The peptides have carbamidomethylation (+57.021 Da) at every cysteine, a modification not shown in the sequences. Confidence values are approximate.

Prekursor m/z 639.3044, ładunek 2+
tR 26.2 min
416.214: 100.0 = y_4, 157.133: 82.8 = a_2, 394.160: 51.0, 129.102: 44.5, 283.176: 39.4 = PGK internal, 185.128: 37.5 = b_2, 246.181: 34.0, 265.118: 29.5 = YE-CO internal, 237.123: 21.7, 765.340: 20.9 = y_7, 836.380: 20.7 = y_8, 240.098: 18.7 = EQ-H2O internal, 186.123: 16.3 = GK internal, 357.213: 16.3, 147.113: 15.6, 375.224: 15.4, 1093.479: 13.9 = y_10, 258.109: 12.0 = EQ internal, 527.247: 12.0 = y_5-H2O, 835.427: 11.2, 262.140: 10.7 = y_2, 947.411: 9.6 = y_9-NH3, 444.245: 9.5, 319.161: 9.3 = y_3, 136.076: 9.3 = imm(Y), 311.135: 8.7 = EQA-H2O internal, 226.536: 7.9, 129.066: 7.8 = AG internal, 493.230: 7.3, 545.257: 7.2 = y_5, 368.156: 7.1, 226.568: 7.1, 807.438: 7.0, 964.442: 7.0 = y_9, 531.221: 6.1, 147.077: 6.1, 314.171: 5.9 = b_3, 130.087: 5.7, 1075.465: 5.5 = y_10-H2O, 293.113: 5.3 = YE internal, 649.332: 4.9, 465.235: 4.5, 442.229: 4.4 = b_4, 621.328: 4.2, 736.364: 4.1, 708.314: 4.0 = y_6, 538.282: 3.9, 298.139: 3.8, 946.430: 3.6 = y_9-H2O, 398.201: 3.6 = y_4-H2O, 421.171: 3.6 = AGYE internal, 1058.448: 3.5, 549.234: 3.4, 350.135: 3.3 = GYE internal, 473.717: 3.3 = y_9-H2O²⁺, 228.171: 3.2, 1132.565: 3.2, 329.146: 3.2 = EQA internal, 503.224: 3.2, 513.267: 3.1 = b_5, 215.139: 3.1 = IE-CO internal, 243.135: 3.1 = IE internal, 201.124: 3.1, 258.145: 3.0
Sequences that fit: {"AIEQAGYEPGKD": "99%"}
Molecular formula: C55H84N14O21
Matched intensity: 62%
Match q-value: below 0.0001
From protein: Enolase (eno, H9UEN1)
Location: 226-237
Species: Fervidobacterium pennivorans
Precursor neutral mass: 1276.594 Da
Order not fixed by the main ion series: A1-I2, K11-D12

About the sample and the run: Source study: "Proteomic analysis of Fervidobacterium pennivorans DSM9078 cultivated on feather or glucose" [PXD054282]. The specimen is from Fervidobacterium pennivorans DSM 9078. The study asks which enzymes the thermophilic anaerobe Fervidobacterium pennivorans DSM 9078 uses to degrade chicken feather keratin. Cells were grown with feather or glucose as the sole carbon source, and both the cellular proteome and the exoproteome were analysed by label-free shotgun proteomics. Recorded for this sample: strain: DSM 9078; genome: CP003260. Proteins were cut into peptides with trypsin. Acquired on Orbitrap Exploris 480.